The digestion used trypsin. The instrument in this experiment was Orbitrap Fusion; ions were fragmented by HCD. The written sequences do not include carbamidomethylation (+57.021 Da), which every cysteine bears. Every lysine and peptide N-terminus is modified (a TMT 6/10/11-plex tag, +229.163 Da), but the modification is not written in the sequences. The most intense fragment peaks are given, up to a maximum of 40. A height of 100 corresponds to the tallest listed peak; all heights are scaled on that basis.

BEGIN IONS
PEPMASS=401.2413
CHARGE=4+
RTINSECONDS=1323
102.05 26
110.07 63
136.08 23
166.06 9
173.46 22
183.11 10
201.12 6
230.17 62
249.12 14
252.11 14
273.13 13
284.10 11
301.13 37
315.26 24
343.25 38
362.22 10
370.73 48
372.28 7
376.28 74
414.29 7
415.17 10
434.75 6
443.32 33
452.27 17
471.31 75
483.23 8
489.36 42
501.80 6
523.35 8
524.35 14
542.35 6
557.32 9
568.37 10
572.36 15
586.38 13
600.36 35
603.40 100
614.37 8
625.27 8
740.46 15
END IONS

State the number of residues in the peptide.
A total of 10 residues.

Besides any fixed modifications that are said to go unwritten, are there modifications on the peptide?
No, nothing to report.

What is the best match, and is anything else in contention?
IGAEVYHNLK [high, 99%]

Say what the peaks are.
{"102.05": "Imm-E", "110.07": "Imm-H", "136.08": "Imm-Y", "230.17": "intact tag", "252.11": "internal HN", "273.13": "internal YH-CO", "301.13": "internal YH", "315.26": "a1", "343.25": "b1", "362.22": "y4-NH3^2+", "370.73": "y4^2+", "372.28": "a2", "376.28": "y1", "415.17": "internal YHN", "443.32": "a3", "452.27": "y5^2+", "471.31": "b3", "489.36": "y2", "501.80": "y6^2+", "557.32": "y7-H2O^2+", "572.36": "a4", "586.38": "y3-NH3", "600.36": "b4", "603.40": "y3", "740.46": "y4"}